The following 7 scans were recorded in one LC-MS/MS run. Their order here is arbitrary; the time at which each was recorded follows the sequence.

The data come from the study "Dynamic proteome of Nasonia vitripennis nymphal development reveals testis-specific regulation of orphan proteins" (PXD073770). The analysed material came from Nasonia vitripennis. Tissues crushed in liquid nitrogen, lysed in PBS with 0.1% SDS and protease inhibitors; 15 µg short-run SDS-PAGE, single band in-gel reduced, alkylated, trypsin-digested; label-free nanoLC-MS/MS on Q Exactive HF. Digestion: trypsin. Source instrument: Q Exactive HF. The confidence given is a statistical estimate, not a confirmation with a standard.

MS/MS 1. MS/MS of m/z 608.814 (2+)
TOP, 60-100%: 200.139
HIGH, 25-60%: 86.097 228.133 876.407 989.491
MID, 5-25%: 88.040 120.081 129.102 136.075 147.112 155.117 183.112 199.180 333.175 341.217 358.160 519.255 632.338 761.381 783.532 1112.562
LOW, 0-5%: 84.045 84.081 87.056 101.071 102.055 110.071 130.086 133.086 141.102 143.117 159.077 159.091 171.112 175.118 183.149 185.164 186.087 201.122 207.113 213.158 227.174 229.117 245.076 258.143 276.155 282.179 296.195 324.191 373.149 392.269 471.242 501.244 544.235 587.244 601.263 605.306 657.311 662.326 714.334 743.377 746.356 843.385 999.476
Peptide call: NLIDEIWGEK
How sure: confident, 99%
Peak identities: {"a_2": 200.14, "imm(L/I)": 86.10, "y_8": 989.49, "y_7": 876.41, "b_2": 228.13, "y_4": 519.26, "y_3": 333.18, "b_3": 341.22, "y_1-H2O": 129.10, "y_6": 761.38, "imm(D)": 88.04, "internal-IDE": 358.16, "internal-LI-CO": 199.18, "y_1": 147.11, "y_5": 632.34, "imm(K-NH3)": 84.08, "internal-ID-CO": 201.12, "imm(W)": 159.09, "y_1-NH3": 130.09, "imm(E-H2O)": 84.05, "internal-LI": 227.17, "a_1": 87.06, "internal-DE": 245.08, "internal-ID": 229.12, "internal-LIDE": 471.24, "imm(E)": 102.06, "internal-WGE": 373.15, "y_6-H2O": 743.38, "y_2": 276.16, "internal-DEIW": 544.24, "y_4-H2O": 501.24, "y_2-H2O": 258.14, "b_3-NH3": 324.19}
tR = 82.6 min

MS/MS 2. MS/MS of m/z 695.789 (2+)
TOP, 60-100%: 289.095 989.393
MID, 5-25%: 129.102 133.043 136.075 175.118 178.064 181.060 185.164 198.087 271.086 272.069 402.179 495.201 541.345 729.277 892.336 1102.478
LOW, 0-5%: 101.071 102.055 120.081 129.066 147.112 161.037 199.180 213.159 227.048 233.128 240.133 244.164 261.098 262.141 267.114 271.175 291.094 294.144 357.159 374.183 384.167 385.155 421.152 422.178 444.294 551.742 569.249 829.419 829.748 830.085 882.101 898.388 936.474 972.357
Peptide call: C(cam)QLPYC(cam)FC(cam)SR
How sure: confident, 99%
Peak identities: {"y_7": 989.39, "b_2": 289.10, "b_3": 402.18, "y_8": 1102.48, "a_1": 133.04, "y_7++": 495.20, "b_2-NH3": 272.07, "y_5": 729.28, "y_6": 892.34, "b_2-H2O": 271.09, "y_1": 175.12, "imm(Y)": 136.08, "y_4": 569.25, "imm(F)": 120.08, "y_8++": 551.74, "a_3": 374.18, "b_3-NH3": 385.16, "b_3-H2O": 384.17, "internal-PYC(cam)": 421.15, "y_3": 422.18, "imm(Q)": 101.07, "a_2": 261.10}
tR = 54.2 min

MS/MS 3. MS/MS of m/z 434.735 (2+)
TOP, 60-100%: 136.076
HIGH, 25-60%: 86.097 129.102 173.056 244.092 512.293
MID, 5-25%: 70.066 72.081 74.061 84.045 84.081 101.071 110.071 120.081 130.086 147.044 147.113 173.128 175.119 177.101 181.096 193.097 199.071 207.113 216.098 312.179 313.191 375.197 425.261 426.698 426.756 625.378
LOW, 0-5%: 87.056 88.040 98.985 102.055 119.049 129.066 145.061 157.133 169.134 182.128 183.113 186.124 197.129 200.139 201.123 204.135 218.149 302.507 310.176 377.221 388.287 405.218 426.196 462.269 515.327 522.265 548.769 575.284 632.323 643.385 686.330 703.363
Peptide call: DGALSIHR
How sure: confident, 99%
Peak identities: {"imm(L/I)": 86.10, "y_4": 512.29, "b_3": 244.09, "b_2": 173.06, "y_1": 175.12, "imm(H)": 110.07, "y_5": 625.38, "y_5++": 313.19, "y_2": 312.18, "y_3": 425.26, "a_3": 216.10, "b_5-H2O": 426.20, "y_7++": 377.22, "a_2": 145.06, "a_1": 88.04}
tR = 22.9 min

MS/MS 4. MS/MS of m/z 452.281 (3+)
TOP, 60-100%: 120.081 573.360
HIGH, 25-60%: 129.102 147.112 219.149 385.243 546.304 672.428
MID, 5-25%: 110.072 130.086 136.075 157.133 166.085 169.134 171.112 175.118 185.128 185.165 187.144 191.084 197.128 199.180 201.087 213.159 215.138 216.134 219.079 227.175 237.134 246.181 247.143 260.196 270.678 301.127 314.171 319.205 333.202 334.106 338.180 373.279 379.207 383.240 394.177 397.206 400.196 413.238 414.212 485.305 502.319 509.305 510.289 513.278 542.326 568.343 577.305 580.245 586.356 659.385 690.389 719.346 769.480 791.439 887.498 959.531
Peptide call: SKIVGTPVAELLK
How sure: confident, 99%
Peak identities: {"y_5": 573.36, "y_7++": 385.24, "y_1-H2O": 129.10, "y_6": 672.43, "y_1": 147.11, "y_7": 769.48, "b_6": 586.36, "b_6-H2O": 568.34, "internal-AEL": 314.17, "y_1-NH3": 130.09, "b_2": 216.13, "b_7-H2O++": 333.20, "y_2": 260.20, "y_3": 373.28, "internal-PVAEL": 510.29, "b_5": 485.31, "y_4": 502.32, "y_3++": 187.14, "internal-PVAE": 397.21, "internal-VAEL": 413.24}
Likely interfering peptide: FVM(ox)ADILYHVK (3+), giving y_2 246.18, b_2 247.14, y_3 383.24, b_3 394.18, y_4 546.30, b_5 580.25, y_5 659.39, y_7 887.50
tR = 55.9 min

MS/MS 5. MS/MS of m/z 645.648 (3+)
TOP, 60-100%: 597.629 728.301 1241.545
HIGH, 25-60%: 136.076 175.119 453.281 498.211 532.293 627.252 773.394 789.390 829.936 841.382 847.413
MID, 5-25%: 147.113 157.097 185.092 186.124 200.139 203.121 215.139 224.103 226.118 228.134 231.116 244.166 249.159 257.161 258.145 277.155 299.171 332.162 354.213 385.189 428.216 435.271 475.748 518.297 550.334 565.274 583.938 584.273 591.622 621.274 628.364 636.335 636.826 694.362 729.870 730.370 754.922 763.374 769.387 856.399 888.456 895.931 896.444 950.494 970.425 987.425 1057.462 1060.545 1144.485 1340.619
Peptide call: GSPPAGKVPSSELTEYC(cam)R
How sure: confident, 99%
Peak identities: {"y_16+++": 597.63, "y_5": 728.30, "y_10": 1241.55, "imm(Y)": 136.08, "y_15++": 847.41, "y_4": 627.25, "y_1": 175.12, "y_6": 841.38, "y_3": 498.21, "internal-PAGKV": 453.28, "internal-PAGK": 354.21, "y_10++": 621.27, "y_16++": 895.93, "y_15+++": 565.27, "y_7": 970.43, "internal-PAG": 226.12, "y_9": 1144.49, "y_8": 1057.46, "b_3-H2O": 224.10, "y_11": 1340.62, "internal-PPAGKV": 550.33, "internal-AGK": 257.16, "y_13++": 763.37}
tR = 38.6 min

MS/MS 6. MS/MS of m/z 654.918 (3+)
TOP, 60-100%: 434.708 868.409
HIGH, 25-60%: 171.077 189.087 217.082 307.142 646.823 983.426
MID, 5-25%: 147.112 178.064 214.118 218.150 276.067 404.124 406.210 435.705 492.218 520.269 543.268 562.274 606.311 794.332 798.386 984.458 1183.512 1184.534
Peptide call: TDC(cam)C(cam)NEAEDPNNHVC(cam)K
How sure: confident, 99%
Peak identities: {"y_7++": 434.71, "y_7": 868.41, "y_2": 307.14, "y_8": 983.43, "b_2": 217.08, "a_2": 189.09, "y_10": 1183.51, "y_1": 147.11, "internal-C(cam)NE": 404.12, "y_4": 543.27, "y_3": 406.21, "internal-PNNHV": 562.27, "y_8++": 492.22}
tR = 14.8 min

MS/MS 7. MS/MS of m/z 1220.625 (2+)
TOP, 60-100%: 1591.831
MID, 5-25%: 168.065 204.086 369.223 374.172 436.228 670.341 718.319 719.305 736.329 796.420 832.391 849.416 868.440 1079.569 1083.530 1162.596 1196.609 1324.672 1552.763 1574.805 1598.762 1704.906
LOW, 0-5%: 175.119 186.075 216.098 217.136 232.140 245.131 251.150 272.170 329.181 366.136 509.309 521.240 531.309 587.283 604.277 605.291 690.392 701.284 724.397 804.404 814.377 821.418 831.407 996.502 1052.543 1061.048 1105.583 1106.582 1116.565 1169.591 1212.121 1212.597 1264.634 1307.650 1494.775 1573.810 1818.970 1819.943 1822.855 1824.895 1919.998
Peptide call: MLEFTNIPGLQISQPTPHGFGR
How sure: confident, 99%
Peak identities: {"y_15": 1591.83, "y_8": 868.44, "b_7": 849.42, "y_6": 670.34, "y_10": 1083.53, "b_6": 736.33, "y_12": 1324.67, "y_15++": 796.42, "y_11": 1196.61, "b_3": 374.17, "y_4": 436.23, "b_7-NH3": 832.39, "y_15-NH3": 1574.81, "b_6-H2O": 718.32, "b_6-NH3": 719.31, "y_16": 1704.91, "y_14": 1494.78, "y_1": 175.12, "y_9": 996.50, "b_7-H2O": 831.41, "y_17": 1818.97, "b_4": 521.24, "a_2": 217.14, "y_2": 232.14, "b_2": 245.13, "internal-PGLQI": 509.31, "prec-NH3++": 1212.12, "y_15-H2O": 1573.81, "y_12-NH3": 1307.65, "y_18": 1920.00, "b_5-H2O": 604.28, "a_7": 821.42, "internal-TNI": 329.18, "b_10": 1116.57, "internal-TN": 216.10}
tR = 81.0 min